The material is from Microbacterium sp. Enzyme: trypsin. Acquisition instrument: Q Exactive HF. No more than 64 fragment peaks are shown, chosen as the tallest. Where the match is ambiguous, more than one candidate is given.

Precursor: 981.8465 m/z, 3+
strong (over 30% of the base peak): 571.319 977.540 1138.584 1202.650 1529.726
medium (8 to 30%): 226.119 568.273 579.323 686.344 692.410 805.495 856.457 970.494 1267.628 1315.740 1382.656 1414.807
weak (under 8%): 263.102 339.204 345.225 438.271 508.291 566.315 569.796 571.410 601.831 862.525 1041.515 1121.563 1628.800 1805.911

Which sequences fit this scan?
LSVAHALLGDPGALVFDEPANGLDPEGIR [firm]

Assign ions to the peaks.
226.12 internal PGA, 263.10 internal FD, 339.20 internal PGAL, 345.23 y3, 438.27 internal PGALV, 508.29 b5, 566.32 b12(2+), 568.27 internal PANGLD, 569.80 y11(2+), 571.32 y5, 579.32 b6, 601.83 b13(2+), 686.34 y6, 692.41 b7, 805.50 b8, 856.46 y8, 862.53 b9, 970.49 y9, 977.54 b10, 1121.56 y11-NH3, 1138.58 y11, 1202.65 b13, 1267.63 y12, 1315.74 b14, 1382.66 y13, 1414.81 b15, 1529.73 y14, 1628.80 y15

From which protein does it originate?
ABC transporter domain-containing protein (MLI01_23420, A0A4Y4BBI9, Microbacterium maritypicum), residues 141 to 169; number of other genes with the same peptide: 3.

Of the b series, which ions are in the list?
b5, b6, b7, b8, b9, b10, b12, b13, b14 and b15.